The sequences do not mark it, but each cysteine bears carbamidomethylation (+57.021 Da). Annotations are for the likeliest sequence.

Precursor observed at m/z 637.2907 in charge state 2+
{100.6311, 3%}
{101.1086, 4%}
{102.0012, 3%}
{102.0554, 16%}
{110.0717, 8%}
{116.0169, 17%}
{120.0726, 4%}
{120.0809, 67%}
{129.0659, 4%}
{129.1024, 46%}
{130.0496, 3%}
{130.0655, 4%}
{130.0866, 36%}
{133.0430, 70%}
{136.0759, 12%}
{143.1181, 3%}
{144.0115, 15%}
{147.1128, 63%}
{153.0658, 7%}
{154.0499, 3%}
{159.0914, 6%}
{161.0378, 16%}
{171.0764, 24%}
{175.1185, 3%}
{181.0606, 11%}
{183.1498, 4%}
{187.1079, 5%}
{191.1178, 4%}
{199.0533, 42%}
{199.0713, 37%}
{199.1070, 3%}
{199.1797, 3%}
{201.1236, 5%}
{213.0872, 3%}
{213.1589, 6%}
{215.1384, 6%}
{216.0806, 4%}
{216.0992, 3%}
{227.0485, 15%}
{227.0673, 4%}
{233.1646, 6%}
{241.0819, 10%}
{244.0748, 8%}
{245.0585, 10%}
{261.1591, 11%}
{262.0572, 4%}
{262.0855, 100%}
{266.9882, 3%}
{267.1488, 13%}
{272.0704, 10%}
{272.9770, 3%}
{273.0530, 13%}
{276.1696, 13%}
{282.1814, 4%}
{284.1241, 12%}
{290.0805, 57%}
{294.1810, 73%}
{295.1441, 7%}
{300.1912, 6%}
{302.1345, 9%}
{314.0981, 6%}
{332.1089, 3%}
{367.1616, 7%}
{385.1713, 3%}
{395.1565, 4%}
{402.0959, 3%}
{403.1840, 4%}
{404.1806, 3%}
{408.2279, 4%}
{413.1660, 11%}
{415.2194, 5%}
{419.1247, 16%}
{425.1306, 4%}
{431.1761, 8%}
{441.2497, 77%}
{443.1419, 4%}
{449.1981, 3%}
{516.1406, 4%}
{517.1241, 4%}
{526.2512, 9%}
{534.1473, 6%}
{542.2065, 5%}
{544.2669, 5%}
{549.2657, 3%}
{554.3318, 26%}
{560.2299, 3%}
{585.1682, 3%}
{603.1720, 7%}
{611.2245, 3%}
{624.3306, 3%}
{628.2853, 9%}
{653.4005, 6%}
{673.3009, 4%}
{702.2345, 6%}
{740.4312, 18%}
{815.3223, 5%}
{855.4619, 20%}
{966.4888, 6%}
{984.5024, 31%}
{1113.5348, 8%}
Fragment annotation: 101.11 [imm K], 102.06 [imm E], 120.08 [imm F], 129.10 [y(1)-H2O], 130.09 [y(1)-NH3], 133.04 [a(1)], 147.11 [y(1)], 187.11 [int(SV)], 213.16 [int(VI)], 233.16 [int(IF-CO)], 261.16 [int(IF)], 262.09 [a(2)], 267.15 [int(FF-CO)], 272.07 [b(2)-H2O], 276.17 [y(2)-H2O], 282.18 [int(SVI-H2O)], 284.12 [int(DSV-H2O)], 290.08 [b(2)], 294.18 [y(2)], 295.14 [int(FF)], 300.19 [int(SVI)], 302.13 [int(DSV)], 314.10 [int(EDS-H2O)], 332.11 [int(EDS)], 408.23 [int(IFF)], 415.22 [int(DSVI)], 419.12 [b(3)], 431.18 [int(EDSV)], 441.25 [y(3)], 516.14 [b(4)-H2O], 534.15 [b(4)], 554.33 [y(4)], 603.17 [b(5)-H2O], 628.29 [precursor-H2O²⁺], 653.40 [y(5)], 702.23 [b(6)-H2O], 740.43 [y(6)], 815.32 [b(7)-H2O], 855.46 [y(7)], 966.49 [y(8)-H2O], 984.50 [y(8)], 1113.53 [y(9)]
Candidate: CEEDSVIFFK, secure
Mods: only the fixed ones; Theoretical neutral mass: 1272.5696 Da; Explained intensity: 68%; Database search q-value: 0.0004; Neutral mass: 1272.567 Da; Stretches of unproven order: none

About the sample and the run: The material is from Salmo salar. Serum diluted in Tris/SDS buffer, reduced with DTT, FASP clean-up, iodoacetamide alkylation, trypsin digestion, C18 StageTip desalting; 60 min C18 nanoLC gradient, Q Exactive data-dependent top-12 HCD, label-free. Enzymatic digestion was performed using trypsin. Acquisition details: instrument Q Exactive, fragmentation HCD.